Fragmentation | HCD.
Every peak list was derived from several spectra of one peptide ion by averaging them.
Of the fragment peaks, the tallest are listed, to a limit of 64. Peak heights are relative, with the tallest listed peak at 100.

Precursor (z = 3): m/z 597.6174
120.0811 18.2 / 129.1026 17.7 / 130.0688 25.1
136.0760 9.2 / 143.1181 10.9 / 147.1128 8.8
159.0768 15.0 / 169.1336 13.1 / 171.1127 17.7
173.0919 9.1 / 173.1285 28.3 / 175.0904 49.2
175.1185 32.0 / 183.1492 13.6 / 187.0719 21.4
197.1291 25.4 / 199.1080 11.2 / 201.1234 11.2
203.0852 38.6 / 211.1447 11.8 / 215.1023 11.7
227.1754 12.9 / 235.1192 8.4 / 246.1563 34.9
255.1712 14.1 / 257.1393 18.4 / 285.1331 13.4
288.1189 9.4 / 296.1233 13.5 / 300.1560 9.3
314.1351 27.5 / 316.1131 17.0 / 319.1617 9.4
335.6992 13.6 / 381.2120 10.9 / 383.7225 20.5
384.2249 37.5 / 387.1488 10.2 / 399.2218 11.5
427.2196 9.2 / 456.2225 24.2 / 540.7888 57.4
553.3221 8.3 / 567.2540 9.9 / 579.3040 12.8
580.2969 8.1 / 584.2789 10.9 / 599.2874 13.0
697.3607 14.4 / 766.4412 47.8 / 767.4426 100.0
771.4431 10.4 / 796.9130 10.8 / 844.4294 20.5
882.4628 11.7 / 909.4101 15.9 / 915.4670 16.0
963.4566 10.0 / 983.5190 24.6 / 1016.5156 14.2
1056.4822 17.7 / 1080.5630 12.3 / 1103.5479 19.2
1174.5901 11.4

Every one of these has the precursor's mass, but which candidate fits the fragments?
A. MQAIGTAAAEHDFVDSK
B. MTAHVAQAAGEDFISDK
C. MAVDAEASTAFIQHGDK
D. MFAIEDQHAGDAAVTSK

It's C: MAVDAEASTAFIQHGDK. How many b and y ions match? 2 for A, 2 for B, 11 for C and 1 for D.

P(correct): 99%
What each peak is: 175.09 a_2 | 203.09 b_2 | 456.22 y_4 | 844.43 y_7 | 1103.55 y_10 | 120.08 F immonium | 129.10 y_1-H2O | 316.11 internal-DAE | 915.47 y_8 | 697.36 y_6 | 1016.52 y_9 | 1174.59 y_11 | 584.28 y_5 | 387.15 internal-DAEA | 567.25 y_5-NH3 | 288.12 internal-EAS | 319.16 y_3 | 147.11 y_1